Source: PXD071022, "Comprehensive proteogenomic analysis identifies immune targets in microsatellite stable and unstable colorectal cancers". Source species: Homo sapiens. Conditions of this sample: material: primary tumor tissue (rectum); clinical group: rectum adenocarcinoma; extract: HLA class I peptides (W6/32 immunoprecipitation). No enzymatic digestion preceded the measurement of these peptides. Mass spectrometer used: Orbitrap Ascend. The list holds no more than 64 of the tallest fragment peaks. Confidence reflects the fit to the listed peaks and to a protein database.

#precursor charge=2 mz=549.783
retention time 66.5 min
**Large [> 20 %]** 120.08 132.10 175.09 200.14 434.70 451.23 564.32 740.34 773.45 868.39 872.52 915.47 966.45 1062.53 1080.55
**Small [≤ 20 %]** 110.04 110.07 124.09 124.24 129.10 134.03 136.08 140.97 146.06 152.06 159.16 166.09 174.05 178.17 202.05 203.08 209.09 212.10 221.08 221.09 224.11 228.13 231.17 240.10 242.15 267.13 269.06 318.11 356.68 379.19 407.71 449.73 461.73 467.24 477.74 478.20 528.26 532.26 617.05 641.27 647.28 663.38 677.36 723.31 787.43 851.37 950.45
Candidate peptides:
* NPEHYVQVL (near certain)
Share of listed intensity explained: 29% | Bond coverage: 6 of 8 | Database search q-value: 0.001 | From protein: Erythroid differentiation-related factor 1 (EDRF1, Q3B7T1) | Residues: 829-837 | Taxon: Homo sapiens | Neutral mass: 1097.551 Da | Stretches of unproven order: N1-P2, E3-H4
Annotation:
  110.07 immonium H
  132.10 y_1
  136.08 immonium Y
  212.10 b_2
  231.17 y_2
  434.70 b_7++
  478.20 b_4
  528.26 int HYVQ
  641.27 b_5
  723.31 b_6-NH3
  740.34 b_6
  851.37 b_7-NH3
  868.39 b_7
  950.45 b_8-NH3